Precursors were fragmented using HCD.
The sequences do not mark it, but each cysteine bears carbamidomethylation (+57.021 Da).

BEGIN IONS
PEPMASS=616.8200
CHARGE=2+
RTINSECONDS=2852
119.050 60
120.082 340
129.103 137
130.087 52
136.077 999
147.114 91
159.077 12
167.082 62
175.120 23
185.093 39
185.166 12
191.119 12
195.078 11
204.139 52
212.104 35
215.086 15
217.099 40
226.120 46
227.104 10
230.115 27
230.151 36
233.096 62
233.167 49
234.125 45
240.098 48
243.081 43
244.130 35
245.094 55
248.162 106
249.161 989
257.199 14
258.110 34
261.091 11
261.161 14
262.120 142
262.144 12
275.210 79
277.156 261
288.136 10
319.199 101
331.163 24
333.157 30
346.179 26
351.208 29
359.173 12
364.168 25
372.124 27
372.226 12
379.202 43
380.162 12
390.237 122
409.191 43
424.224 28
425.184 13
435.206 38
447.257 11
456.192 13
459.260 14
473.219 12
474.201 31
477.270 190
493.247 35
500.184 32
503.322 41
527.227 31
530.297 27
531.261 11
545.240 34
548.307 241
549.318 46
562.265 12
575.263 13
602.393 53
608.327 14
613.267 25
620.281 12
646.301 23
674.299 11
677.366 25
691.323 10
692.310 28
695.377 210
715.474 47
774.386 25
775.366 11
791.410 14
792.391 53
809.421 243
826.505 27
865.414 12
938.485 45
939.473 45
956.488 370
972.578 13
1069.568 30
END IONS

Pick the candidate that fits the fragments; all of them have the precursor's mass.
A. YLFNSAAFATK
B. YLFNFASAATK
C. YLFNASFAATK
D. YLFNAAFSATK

B; YLFNFASAATK. Matched ions (b and y): 9 for A, 12 for B, 10 for C and 9 for D.

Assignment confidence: confident, 99%
Annotated peaks: 120.082 -> imm. F; 129.103 -> y1-H2O; 130.087 -> y1-NH3; 136.077 -> imm. Y; 147.114 -> y1; 159.077 -> int(AS); 212.104 -> int(ASA-H2O); 226.120 -> int(AAT-H2O); 230.115 -> int(ASA); 230.151 -> y2-H2O; 233.167 -> int(LF-CO); 234.125 -> int(FN-CO); 244.130 -> int(AAT); 248.162 -> y2; 249.161 -> a2; 261.161 -> int(LF); 262.120 -> int(FN); 277.156 -> b2; 319.199 -> y3; 331.163 -> int(SAAT); 333.157 -> int(NFA); 372.226 -> y4-H2O; 390.237 -> y4; 409.191 -> int(FNF); 424.224 -> b3; 459.260 -> y5-H2O; 477.270 -> y5; 530.297 -> y6-H2O; 548.307 -> y6; 677.366 -> y7-H2O; 695.377 -> y7; 791.410 -> y8-H2O; 792.391 -> y8-NH3; 809.421 -> y8; 938.485 -> y9-H2O; 956.488 -> y9; 1069.568 -> y10